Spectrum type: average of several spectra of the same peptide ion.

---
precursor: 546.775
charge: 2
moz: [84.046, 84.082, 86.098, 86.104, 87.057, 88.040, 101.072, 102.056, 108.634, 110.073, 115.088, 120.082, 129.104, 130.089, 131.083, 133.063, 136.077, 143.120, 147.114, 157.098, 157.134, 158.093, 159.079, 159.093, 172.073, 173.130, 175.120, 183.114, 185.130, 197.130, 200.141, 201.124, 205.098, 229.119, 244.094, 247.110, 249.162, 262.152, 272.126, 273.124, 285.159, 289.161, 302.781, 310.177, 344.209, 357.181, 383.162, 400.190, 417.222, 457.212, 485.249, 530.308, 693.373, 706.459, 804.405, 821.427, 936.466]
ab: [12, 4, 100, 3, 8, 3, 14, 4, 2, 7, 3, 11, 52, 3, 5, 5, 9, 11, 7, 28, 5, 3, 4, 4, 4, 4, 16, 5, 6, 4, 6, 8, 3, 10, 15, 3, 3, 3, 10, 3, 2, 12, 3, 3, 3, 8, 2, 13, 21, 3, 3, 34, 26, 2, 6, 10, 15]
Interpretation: [Carbamyl]-LDQYIQNR
Assignment confidence: 0.99
Calculated mass: 1091.5360 Da
Matched intensity: 71%
Source protein: L-threonine dehydratase catabolic TdcB (tdcB, P0AGF6)
Order not fixed by the main ion series: none
Assigned peaks: 175.120 = y1, 289.161 = y2, 417.222 = y3, 530.308 = y4, 693.373 = y5, 821.427 = y6, 936.466 = y7, 157.098 = b1, 272.126 = b2, 400.190 = b3, 804.405 = b6, 158.093 = y1-NH3, 383.162 = b3-NH3, 129.104 = a1, 244.094 = internal DQ, 84.046 = imm Q-NH3, 86.098 = imm L/I, 87.057 = imm N, 88.040 = imm D, 101.072 = imm Q, 136.077 = imm Y

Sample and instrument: Source organism: Escherichia coli. The experiment used HCD for fragmentation.